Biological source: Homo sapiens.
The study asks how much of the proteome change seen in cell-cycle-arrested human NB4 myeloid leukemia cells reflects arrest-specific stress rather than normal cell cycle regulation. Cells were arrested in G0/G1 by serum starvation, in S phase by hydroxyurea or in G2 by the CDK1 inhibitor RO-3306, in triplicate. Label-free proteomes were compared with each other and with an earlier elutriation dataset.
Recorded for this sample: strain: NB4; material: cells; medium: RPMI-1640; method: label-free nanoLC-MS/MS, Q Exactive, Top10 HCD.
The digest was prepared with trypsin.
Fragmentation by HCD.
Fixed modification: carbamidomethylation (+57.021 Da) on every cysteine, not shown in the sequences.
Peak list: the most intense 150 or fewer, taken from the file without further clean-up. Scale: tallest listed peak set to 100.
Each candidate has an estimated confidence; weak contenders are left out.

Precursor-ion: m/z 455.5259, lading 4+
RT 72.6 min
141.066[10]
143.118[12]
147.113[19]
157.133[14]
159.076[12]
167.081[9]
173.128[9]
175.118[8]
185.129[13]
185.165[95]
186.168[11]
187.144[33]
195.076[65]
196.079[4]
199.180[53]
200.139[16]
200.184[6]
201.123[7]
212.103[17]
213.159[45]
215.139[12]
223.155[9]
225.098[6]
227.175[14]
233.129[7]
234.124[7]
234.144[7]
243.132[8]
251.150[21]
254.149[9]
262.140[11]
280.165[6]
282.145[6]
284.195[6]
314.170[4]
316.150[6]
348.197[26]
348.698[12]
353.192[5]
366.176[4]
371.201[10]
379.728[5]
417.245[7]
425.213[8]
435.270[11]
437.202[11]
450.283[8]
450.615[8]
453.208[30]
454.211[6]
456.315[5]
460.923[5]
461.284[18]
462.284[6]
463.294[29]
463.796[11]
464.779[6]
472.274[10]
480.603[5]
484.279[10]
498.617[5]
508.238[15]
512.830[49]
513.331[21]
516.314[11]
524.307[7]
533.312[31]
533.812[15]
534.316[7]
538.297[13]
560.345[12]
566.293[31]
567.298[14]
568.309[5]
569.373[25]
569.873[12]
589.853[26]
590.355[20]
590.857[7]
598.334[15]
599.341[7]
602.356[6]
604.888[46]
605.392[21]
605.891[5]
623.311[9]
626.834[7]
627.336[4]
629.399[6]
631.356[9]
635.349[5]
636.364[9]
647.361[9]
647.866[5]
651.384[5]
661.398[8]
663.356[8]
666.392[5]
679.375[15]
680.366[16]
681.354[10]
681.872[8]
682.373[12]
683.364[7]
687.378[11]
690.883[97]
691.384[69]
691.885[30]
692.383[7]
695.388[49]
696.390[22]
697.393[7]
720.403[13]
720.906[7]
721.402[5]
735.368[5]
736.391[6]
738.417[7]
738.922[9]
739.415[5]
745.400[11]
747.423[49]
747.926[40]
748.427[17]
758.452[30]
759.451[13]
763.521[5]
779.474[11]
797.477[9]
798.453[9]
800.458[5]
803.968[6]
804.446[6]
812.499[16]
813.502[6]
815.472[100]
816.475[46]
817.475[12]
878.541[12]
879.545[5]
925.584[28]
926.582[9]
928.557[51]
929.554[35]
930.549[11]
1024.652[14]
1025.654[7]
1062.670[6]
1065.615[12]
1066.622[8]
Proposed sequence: IVLLSDIHLGPTVGRTK
Probability correct: 99%
Elemental formula: C82H143N23O23; Explained intensity: 46%; Cleavages seen: 13 of 16; Organism: Homo sapiens; Neutral mass: 1818.074 Da
Fragment ions: y8 = 815.472, y13++ = 690.883, a2 = 185.165, y13++ isotope = 691.384, y9 = 928.557, y14++ = 747.423, y8 isotope = 816.475, b2 = 213.159, y14++ isotope = 747.926, y9 isotope = 929.554, y10++ = 533.312, int SDIH = 453.208, y7 = 758.452, y13++ 2nd isotope = 691.885, y11++ = 589.853, y11++ isotope = 590.355, y1 = 147.113, y4 = 461.284, y14++ 2nd isotope = 748.427, y10++ isotope = 533.812, y7 isotope = 759.451, y10 = 1065.615, y5 = 560.345, y8 2nd isotope = 817.475, y13-NH3++ = 682.373, a2 isotope = 186.168, y9 2nd isotope = 930.549, y14-H2O++ isotope = 738.922, y12++ = 647.361, y8-NH3 = 798.453, y13-H2O++ = 681.872, y6 = 661.398, y10 isotope = 1066.622, y14-H2O++ = 738.417, y11++ 2nd isotope = 590.857, y10++ 2nd isotope = 534.316, y10-H2O++ = 524.307, y13++ 3rd isotope = 692.383, y15++ = 803.968, y4 isotope = 462.284, int SDIH isotope = 454.211, y9++ = 464.779, int LSD = 316.150, y7++ = 379.728, y13+++ = 460.923, y12++ isotope = 647.866, y14+++ = 498.617, int DIH = 366.176